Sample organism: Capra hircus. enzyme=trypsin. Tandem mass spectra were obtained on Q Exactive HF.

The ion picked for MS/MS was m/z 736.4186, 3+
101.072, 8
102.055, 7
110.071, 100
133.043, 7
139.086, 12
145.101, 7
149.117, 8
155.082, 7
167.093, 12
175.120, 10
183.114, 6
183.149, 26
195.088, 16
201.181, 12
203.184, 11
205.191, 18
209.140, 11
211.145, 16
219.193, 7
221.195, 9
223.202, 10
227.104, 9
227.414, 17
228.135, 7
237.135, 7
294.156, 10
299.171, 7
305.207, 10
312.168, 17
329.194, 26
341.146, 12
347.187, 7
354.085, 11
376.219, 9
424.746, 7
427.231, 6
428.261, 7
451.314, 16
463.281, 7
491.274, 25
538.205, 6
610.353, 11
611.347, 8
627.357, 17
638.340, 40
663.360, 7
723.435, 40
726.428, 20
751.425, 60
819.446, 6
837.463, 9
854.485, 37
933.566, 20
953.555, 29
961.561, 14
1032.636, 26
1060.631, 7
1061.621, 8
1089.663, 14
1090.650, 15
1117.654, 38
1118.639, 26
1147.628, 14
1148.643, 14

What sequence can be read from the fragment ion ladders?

The neutral mass calculated from the precursor m/z 736.4186 and charge 3+ is 2206.234 Da.

y ladder as read from the C-terminus, with water plus a proton (19.018) as the base:
y1 175.120: +156.102 = R
y3 329.194: +154.074 = maybe G + P; order not shown
y4 428.261: +99.067 = V
y6 627.357: +199.096 = maybe A + Q; order not shown
y7 726.428: +99.071 = V
y8 854.485: +128.057 = Q
y9 953.555: +99.070 = V
y11 1147.628: +194.073 = maybe G + H; order not shown
From the end of the y ladder to the whole peptide (MH+): 1059.61 = an unread stretch

b series, reading in from the N-terminus, initial value a proton (1.007):
b1 491.274: +490.267 = E(+57.02) with the terminal +304.21
b2 638.340: +147.066 = F
b3 751.425: +113.085 = L/I
b5 961.561: +210.136 = maybe L/I + P; order not shown
b6 1060.631: +99.070 = V
b7 1117.654: +57.023 = G

Joining the ladders at b 1117.654 and y 953.555: 137.04 = H

These steps get as far as [+304.2054]-E[+57.0215]FL<gap 210.136>VGHVQV<gap 199.096>V<gap 154.074>R, leaving the gaps open. Leu and Ile weigh the same, so both are written L.

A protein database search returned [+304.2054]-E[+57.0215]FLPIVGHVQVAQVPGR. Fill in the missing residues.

- PI: calculated 210.137, observed 210.136
- AQ: calculated 199.096, observed 199.096
- PG: calculated 154.074, observed 154.074
Its calculated mass is 2206.253 Da, and the precursor gives 2206.234.

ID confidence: good, 90%
Marked peaks:
- imm(H), 110.07
- b3, 751.43
- a3, 723.44
- b2, 638.34
- b7, 1117.65
- y8, 854.49
- y9, 953.56
- a6, 1032.64
- y3, 329.19
- internal LP-CO, 183.15
- b1, 491.27
- a5, 933.57
- y7, 726.43
- y3-NH3, 312.17
- y6, 627.36
- internal GH, 195.09
- internal LP, 211.15
- y11, 1147.63
- a7, 1089.66
- b5, 961.56
- internal GH-CO, 167.09
- a2, 610.35
- internal HV-CO, 209.14
- internal VGH, 294.16
- y1, 175.12
- y8-NH3, 837.46
- imm(Q), 101.07
- internal VQ, 228.14
- internal HV, 237.14
- internal PG, 155.08
- y4, 428.26
- internal QVA, 299.17
- a1, 463.28
- b6, 1060.63
- internal QVAQ, 427.23